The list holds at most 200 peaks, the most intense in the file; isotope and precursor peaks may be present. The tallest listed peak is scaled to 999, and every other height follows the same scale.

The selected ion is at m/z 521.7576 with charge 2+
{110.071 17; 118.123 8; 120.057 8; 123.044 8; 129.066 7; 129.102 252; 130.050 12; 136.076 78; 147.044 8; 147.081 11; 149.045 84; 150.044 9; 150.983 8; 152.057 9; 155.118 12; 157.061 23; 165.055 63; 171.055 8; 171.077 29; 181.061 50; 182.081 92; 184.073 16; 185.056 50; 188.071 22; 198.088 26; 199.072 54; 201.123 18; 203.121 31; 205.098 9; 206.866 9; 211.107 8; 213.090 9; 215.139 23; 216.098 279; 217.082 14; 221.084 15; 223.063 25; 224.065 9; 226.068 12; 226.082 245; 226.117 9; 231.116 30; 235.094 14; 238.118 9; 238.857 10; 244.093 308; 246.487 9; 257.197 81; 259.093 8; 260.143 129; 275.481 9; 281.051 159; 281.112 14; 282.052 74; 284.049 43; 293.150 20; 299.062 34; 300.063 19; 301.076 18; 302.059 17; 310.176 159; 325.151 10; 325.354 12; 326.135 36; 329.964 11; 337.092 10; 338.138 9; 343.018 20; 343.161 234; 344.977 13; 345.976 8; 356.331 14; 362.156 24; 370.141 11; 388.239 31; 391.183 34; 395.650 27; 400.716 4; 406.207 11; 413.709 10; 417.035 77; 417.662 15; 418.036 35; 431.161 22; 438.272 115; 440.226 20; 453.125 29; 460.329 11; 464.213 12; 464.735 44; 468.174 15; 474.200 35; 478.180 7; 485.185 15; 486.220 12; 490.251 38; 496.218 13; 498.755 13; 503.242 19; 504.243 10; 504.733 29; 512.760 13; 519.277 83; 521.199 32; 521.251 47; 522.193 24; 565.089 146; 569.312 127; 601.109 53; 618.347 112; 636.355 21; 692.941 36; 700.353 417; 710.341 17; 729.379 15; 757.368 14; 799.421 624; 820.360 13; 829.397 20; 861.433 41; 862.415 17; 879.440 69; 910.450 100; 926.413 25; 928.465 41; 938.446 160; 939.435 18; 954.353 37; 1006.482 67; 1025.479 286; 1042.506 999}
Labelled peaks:
y1	182.081
y2	310.176
y3	438.272
y4	569.312
y5	700.353
y6	799.421
y7	928.465
y7^2	464.735
b2	244.093
b3	343.161
b4	474.200
b7	861.433
y2-17	293.150
y7-18	910.450
b2-18	226.082
b3-18	325.151
b3-17	326.135
a2	216.098
prec	1042.506
internal VM-28	203.121
internal VM	231.116
internal KK	257.197
internal MK	260.143
internal VMM	362.156
internal MKK	388.239
internal MMK	391.183
internal VMMK	490.251
internal MMKK	519.277
Y immonium	136.076
Ranking: {"NEVMMKKY": "confident"}
Precursor error: +1.8 ppm
Bonds covered: 7 of 7
From protein: Rab11 family-interacting protein 1 (RAB11FIP1, Q6WKZ4)
Protein positions: 1206-1213
Observed mass: 1041.501 Da
Order not shown by the fragments: none

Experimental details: Species sampled: Homo sapiens. Experimental condition: material: primary tumor tissue (large intestine); clinical group: colorectal adenocarcinoma; extract: HLA class I peptides (W6/32 immunoprecipitation). The peptides went into the measurement without being digested by a protease. Instrument of acquisition: Orbitrap Ascend.